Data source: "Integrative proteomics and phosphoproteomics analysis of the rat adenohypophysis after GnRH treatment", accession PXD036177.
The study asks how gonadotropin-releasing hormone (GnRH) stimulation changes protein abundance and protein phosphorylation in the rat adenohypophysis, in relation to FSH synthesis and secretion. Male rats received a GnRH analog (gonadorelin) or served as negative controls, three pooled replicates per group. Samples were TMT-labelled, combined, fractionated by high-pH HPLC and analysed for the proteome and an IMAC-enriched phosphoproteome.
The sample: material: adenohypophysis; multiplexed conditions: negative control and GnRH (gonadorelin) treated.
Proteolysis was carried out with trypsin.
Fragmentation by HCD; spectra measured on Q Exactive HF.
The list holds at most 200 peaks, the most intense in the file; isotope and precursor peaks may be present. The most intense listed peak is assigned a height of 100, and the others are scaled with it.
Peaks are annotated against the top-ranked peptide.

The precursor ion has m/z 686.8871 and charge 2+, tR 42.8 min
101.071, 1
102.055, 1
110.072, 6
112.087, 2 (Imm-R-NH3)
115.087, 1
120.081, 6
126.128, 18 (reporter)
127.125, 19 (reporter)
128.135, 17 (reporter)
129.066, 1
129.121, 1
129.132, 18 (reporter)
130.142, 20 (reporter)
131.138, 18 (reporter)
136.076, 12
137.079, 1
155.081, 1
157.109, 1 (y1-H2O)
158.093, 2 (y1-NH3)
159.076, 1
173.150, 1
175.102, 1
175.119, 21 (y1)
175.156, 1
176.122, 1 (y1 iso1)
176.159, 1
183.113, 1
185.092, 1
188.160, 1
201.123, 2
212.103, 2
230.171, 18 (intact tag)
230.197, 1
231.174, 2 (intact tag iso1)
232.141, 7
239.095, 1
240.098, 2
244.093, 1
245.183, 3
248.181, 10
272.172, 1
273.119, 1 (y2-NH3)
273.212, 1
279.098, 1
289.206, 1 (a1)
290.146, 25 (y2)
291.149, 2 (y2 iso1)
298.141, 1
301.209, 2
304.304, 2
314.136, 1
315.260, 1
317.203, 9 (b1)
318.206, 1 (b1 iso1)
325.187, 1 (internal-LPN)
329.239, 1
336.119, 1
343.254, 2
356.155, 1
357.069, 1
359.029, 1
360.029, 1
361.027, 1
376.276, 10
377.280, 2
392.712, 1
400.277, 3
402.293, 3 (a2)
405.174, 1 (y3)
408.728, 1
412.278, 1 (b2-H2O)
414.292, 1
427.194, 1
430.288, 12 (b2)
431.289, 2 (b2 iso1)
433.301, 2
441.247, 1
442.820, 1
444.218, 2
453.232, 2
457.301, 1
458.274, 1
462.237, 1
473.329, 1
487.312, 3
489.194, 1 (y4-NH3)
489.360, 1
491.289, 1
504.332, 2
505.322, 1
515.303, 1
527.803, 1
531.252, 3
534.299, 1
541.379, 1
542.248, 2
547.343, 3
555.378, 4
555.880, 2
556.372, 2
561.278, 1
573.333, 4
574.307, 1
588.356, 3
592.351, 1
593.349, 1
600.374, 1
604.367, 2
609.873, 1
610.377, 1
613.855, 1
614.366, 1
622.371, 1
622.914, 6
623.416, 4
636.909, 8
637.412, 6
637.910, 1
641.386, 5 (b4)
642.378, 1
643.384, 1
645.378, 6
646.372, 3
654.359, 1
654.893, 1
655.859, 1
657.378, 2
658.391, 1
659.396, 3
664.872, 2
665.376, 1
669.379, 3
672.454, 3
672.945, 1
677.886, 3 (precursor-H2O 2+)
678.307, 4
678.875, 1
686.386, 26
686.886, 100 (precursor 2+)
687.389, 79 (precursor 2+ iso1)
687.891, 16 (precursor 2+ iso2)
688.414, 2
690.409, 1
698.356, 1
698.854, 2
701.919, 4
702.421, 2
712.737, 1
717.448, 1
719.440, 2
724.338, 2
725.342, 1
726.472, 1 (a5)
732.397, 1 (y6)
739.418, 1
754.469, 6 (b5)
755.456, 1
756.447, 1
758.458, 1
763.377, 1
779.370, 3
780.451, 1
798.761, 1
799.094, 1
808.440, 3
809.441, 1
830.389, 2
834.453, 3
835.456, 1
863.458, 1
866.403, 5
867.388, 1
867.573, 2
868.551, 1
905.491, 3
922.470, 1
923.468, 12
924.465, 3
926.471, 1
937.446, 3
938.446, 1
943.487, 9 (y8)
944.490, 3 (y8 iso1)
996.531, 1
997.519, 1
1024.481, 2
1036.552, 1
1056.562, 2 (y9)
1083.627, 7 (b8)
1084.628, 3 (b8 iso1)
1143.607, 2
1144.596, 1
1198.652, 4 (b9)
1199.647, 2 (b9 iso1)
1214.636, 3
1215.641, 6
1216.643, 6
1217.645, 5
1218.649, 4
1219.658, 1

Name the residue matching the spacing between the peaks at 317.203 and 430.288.
The gap equals 113.085 and corresponds to leucine or isoleucine (L/I), which has a residue mass of 113.084.

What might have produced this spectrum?
[TMT6plex]-SLPNILTDDR
Estimated confidence: 99%
Competing matches: n/a

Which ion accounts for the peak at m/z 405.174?
Assignment for m/z 405.174: y3, i.e. the last 3 residues (DDR), charge 1+.

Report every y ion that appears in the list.
y1, y2, y3, y6, y8 and y9.

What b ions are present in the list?
b1, b2, b4, b5, b8 and b9.